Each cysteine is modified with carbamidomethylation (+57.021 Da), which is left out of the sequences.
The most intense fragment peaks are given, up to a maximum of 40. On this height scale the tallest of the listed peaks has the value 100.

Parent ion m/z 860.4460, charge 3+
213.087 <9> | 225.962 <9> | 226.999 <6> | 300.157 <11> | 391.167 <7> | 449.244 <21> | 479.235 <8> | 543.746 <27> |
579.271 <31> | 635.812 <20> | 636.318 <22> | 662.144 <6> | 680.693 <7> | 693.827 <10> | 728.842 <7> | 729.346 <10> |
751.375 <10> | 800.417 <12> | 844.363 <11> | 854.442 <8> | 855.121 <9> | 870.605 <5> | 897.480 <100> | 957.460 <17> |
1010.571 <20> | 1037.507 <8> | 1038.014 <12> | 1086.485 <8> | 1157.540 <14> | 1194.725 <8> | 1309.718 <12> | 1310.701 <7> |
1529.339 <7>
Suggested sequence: DGNANGTTLLEALDAILPPSRPTDK
ID confidence: 90%
Modifications: none; Chemical formula: C110H183N31O40; Calculated mass: 2578.3239 Da; Precursor error: -3.0 ppm; Precursor neutral mass: 2578.316 Da; Residues whose order the peaks leave open: D1-L9, D14-I16, P19-K25
Ions assigned:
mz,ion
300.16,y5-NH3(2+)
449.24,y8(2+)
800.42,y7
844.36,b9
854.44,precursor-H2O(3+)
897.48,y8
957.46,b10
1010.57,y9
1086.49,b11
1157.54,b12
1309.72,y12

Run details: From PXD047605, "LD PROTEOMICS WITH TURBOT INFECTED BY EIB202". Source species: Scophthalmus maximus. Sample details: material: liver lipid droplets; time: 48 hours post-injection; treatment: PBS injection (control). Peptides were generated by digestion with trypsin. Setup: Q Exactive HF, HCD.